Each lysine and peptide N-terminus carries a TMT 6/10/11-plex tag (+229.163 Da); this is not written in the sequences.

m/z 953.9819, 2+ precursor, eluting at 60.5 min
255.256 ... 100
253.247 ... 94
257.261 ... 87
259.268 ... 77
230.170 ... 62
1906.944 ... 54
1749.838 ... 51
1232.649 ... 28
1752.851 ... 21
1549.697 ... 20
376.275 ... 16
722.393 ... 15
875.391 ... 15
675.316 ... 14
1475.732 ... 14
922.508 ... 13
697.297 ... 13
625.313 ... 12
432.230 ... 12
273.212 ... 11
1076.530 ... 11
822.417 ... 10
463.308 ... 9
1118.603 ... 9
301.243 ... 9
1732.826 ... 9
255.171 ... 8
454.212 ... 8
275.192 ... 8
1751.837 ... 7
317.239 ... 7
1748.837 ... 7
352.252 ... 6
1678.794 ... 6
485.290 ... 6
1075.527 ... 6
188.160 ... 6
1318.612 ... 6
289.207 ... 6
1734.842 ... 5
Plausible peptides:
#1 SDQDNPFIFESK with a sodium ion in place of a proton (+21.982 Da); the site is not settled - 0.40
Precursor neutral mass: 1905.949 Da
Peaks accounted for: 230.170 (tag ion), 289.207 (a1), 376.275 (y1), 432.230 (b2), 463.308 (y2), 675.316 (b4), 1118.603 (y7), 1232.649 (y8), 1475.732 (y10), 1906.944 (p)

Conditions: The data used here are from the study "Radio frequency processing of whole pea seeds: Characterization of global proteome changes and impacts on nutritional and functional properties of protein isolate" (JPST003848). The sample under study is from Lathyrus oleraceus subsp. oleraceus. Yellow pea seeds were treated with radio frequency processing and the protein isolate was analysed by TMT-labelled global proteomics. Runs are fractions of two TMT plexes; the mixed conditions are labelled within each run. Digestion enzyme: trypsin. Acquired on Q Exactive.